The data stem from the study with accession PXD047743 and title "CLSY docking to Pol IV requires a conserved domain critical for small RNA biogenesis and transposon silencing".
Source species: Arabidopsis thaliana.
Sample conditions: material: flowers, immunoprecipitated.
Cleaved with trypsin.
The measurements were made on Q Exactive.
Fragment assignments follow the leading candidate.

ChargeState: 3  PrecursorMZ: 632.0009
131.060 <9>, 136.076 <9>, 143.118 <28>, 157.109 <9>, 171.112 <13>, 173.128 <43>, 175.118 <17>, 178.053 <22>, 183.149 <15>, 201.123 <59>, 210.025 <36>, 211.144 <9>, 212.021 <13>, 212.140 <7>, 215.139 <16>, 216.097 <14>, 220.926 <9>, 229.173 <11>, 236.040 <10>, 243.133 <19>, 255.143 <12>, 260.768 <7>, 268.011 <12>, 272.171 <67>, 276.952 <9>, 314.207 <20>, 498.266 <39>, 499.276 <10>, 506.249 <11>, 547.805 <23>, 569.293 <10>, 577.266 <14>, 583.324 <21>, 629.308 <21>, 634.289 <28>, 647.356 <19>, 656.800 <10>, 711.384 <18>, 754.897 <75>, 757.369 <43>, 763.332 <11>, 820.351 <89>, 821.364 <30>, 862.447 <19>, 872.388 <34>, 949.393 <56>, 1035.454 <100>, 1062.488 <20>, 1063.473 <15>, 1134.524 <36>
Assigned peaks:
175.12 y1
272.17 y2
547.81 y10(2+)
583.32 y11(2+)
647.36 y12(2+)
711.38 y13(2+)
754.90 y14(2+)
862.45 y16(2+)
171.11 b2
157.11 y1-18
255.14 y2-17
143.12 a2
ID: GLSQSQQAGEIAPAQRPR 90%
Modified residues: none
Molecular formula: C78H132N28O27
Calculated monoisotopic mass: 1892.9817 Da
Precursor mass error: -0.4 ppm
Explained intensity: 26%
Cleavages seen: 8 of 17
Measured neutral mass: 1892.981 Da
Order not fixed by the main ion series: G1-L2, S3-Q4, G9-R16